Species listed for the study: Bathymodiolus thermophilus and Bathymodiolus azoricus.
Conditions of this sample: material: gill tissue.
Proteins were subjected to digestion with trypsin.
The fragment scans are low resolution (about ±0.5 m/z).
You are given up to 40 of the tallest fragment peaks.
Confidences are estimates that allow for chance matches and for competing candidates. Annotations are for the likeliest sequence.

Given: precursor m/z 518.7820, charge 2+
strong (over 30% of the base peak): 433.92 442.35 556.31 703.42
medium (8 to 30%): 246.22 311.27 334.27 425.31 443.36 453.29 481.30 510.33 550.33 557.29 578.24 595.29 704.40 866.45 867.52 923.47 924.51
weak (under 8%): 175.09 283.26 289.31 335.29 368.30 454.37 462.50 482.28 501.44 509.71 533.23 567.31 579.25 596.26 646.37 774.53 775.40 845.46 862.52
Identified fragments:
175.09,y(1) +R
246.22,y(2) +A
442.35,y(4) +PV
556.31,y(5) +N
703.42,y(6) +F
866.45,y(7) +Y
433.92,y(7)(2+)
923.47,y(8) +G
462.50,y(8)(2+)
334.27,b(3) +LGY
481.30,b(4) +F
595.29,b(5) +N
862.52,b(8) +PVA
425.31,y(4)-17
578.24,b(5)-17
774.53,b(7)-17
845.46,b(8)-17
453.29,a(4)
567.31,a(5)
509.71,precursor-18(2+)
443.36,y(4)+i
482.28,b(4)+i
557.29,y(5)+i
579.25,b(5)-17+i
596.26,b(5)+i
704.40,y(6)+i
867.52,y(7)+i
924.51,y(8)+i
Candidate: LGYFNPVAR
Match confidence: 99%
Runners-up: -
PTMs: none | Chemical formula: C49H73N13O12 | Mass error: -0.7 ppm | Backbone bonds with an ion: 7 of 8 | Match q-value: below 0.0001 | Observed mass: 1035.549 Da